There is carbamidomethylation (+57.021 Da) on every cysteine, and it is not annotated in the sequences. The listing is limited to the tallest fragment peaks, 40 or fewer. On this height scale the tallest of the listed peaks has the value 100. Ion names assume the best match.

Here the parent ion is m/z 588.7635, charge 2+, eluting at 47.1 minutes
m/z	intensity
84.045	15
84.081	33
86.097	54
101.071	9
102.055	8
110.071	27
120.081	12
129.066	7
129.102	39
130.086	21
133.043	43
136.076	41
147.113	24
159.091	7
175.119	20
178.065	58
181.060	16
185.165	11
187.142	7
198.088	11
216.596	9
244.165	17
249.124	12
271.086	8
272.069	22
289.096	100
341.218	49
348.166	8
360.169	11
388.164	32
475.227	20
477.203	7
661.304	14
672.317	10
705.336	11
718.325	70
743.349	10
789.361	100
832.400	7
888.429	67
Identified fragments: 175.119 (y(1) +R), 475.227 (y(4) +GS[Formyl]Q), 661.304 (y(5) +W), 718.325 (y(6) +G), 789.361 (y(7) +A), 888.429 (y(8) +V), 289.096 (b(2) +CQ), 388.164 (b(3) +V), 271.086 (b(2)-H2O), 272.069 (b(2)-NH3), 133.043 (a(1)), 360.169 (a(3)), 129.066 (int. AG), 84.045 (imm Q-NH3), 101.071 (imm Q), 159.091 (imm W)
Candidate peptides:
#1 CQVAGWGS[Formyl]QR: fairly high
PTMs: formylation on S8; Theoretical neutral mass: 1175.5142 Da; Intensity explained: 52%; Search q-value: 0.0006; Taxon: Homo sapiens; Residues whose order the peaks leave open: C1-Q2, G7-Q9

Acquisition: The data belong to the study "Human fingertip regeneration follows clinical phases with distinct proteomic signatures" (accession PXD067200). Species of origin: Homo sapiens. The sample: material: wound fluid; clinical group: fingertip amputation wound; treatment: silicone finger cap. The digest was prepared with trypsin. What were the spectra measured on? Q Exactive HF.